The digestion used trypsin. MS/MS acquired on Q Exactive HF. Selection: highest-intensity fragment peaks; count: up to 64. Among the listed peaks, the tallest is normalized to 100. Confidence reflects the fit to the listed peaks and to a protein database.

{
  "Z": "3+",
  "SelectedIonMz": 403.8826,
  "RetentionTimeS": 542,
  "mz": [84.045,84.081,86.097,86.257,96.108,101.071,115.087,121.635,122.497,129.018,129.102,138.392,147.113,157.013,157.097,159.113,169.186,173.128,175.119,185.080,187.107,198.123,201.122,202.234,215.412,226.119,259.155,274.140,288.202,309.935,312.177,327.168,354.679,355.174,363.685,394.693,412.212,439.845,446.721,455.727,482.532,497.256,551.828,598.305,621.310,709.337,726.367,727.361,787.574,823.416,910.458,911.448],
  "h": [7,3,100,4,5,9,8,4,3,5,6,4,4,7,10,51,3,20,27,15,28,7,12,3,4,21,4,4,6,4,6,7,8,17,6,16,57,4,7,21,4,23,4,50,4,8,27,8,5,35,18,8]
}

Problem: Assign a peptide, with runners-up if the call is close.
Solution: ISVSPQTGQHR - high

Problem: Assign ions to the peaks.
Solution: 84.05 immonium Q-NH3, 86.10 immonium L/I, 101.07 immonium Q, 159.11 int SV-CO, 173.13 a2, 175.12 y1, 187.11 int SV, 198.12 int PQ-CO, 201.12 b2, 226.12 int PQ, 274.14 int SVS, 312.18 y2, 327.17 int PQT, 354.68 y6-H2O^2, 355.17 y6-NH3^2, 363.69 y6^2, 412.21 y7^2, 446.72 y8-H2O^2, 455.73 y8^2, 497.26 y4, 598.31 y5, 709.34 y6-NH3, 726.37 y6, 823.42 y7